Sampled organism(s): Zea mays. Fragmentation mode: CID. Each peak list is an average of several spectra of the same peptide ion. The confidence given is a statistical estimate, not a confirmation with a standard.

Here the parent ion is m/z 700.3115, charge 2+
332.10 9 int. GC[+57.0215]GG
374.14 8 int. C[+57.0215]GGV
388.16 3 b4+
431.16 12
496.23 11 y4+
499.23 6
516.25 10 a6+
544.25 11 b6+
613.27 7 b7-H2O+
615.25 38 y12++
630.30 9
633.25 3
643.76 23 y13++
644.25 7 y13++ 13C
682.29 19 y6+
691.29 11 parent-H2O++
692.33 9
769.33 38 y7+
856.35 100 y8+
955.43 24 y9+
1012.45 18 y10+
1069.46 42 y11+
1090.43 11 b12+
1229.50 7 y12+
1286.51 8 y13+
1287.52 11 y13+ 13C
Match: IGC[+57.0215]GGVSSGEDAYK (very strong, 99%)
Residues the ladder does not order: G9-E10, D11-A12, Y13-K14